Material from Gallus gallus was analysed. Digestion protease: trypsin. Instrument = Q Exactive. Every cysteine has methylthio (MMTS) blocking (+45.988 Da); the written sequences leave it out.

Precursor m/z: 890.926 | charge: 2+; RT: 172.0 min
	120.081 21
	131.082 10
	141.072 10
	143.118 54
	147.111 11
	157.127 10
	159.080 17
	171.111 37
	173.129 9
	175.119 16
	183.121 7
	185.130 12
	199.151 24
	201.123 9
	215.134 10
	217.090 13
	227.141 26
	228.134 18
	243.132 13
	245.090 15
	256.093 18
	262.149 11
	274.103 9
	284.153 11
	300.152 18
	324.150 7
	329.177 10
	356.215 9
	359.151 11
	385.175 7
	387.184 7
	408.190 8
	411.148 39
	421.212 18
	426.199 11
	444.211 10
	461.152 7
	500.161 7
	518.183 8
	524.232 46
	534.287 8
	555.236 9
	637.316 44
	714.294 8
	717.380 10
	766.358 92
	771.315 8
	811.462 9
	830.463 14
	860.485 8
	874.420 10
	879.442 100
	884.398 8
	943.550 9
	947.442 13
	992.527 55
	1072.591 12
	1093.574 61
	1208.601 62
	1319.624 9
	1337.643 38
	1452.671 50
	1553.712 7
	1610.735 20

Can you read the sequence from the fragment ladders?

For precursor m/z 890.926 and charge 2+: neutral mass 1779.837 Da.

For the y series, read from the C-terminus and start from water plus a proton (19.018):
y1 175.119: +156.101 = R
y2 262.149: +87.030 = S
y3 411.148: +148.999 = C(+45.99)
y4 524.232: +113.084 = L/I
y5 637.316: +113.084 = L/I
y6 766.358: +129.042 = E
y7 879.442: +113.084 = L/I
y8 992.527: +113.085 = L/I
y9 1093.574: +101.047 = T
y10 1208.601: +115.027 = D
y11 1337.643: +129.042 = E
y12 1452.671: +115.028 = D
y13 1553.712: +101.041 = T
y14 1610.735: +57.023 = G
From the last y ion up to MH+: 170.11 = possibly A + V, or G + L/I

From the N-terminus, the b series, with one proton (1.007) as its origin:
b2 171.111: +170.104 = possibly A + V, or G + L/I
b3 228.134: +57.023 = G
b5 444.211: +216.077 = possibly D + T, or E + S

These singly charged ions give only part of the sequence: [170.104 Da]GTDEDTLLELLCSR. Any L could be I.

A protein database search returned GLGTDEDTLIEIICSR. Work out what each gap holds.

170.104 = GL (calculated 170.106)
Peptide mass: 1779.838 Da (calculated).

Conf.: confident
Interpreted peaks: 879.442 y7, 766.358 y6, 1208.601 y10, 1093.574 y9, 992.527 y8, 143.118 a2, 1452.671 y12, 524.232 y4, 637.316 y5, 411.148 y3, 1337.643 y11, 171.111 b2, 1610.735 y14, 256.093 GTD-H2O internal, 228.134 b3, 175.119 y1, 243.132 IE internal, 262.149 y2, 426.199 b5-H2O, 444.211 b5, 356.215 LIE internal, 274.103 GTD internal, 1319.624 y11-H2O, 555.236 b6-H2O, 771.315 b8-H2O, 884.398 b9-H2O, 1553.712 y13, 461.152 TDED internal